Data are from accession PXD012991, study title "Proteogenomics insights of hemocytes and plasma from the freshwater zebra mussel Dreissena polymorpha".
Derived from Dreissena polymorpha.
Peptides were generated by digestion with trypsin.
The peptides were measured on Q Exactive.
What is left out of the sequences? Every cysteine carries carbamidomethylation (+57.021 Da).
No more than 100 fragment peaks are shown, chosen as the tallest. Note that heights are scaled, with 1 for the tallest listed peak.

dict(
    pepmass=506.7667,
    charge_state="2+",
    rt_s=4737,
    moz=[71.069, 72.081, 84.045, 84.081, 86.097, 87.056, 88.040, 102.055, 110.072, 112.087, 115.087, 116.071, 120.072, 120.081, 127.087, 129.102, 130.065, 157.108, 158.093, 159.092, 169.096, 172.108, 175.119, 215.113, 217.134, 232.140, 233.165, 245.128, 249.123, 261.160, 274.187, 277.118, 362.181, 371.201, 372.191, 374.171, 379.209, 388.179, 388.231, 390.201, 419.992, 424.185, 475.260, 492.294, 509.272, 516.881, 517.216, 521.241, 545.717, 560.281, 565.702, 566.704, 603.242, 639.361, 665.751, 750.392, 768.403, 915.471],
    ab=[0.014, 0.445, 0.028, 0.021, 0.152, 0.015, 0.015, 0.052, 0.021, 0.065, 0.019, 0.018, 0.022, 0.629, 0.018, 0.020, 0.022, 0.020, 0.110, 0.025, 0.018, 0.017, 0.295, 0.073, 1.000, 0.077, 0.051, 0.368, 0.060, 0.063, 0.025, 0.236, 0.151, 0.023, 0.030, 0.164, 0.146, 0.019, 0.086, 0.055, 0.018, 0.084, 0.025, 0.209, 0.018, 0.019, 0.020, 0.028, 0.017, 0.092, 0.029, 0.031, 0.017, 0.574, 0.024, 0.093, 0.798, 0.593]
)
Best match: PFEFLFGR
Confidence in the match: secure, 99%
Mods: none; Monoisotopic mass: 1011.5178 Da; Precursor error: +1.0 ppm; Share of listed intensity explained: 84%; From protein: Charged multivesicular body protein 2a (DPMN_034033, A0A9D4RLJ9); Observed mass: 1011.519 Da; Order not shown by the fragments: none
Marked peaks: 84.045 = Imm-E-H2O, 86.097 = Imm-L/I, 102.055 = Imm-E, 112.087 = Imm-R-NH3, 120.081 = Imm-F, 157.108 = y1-H2O, 158.093 = y1-NH3, 175.119 = y1, 215.113 = y2-NH3, 217.134 = a2, 232.140 = y2, 233.165 = int. FL-CO, 245.128 = b2, 249.123 = int. FE-CO, 261.160 = int. FL, 277.118 = int. FE, 362.181 = y3-NH3, 372.191 = int. EFL-H2O, 374.171 = b3, 379.209 = y3, 390.201 = int. EFL, 424.185 = int. FEF, 492.294 = y4, 521.241 = b4, 639.361 = y5, 750.392 = y6-H2O, 768.403 = y6, 915.471 = y7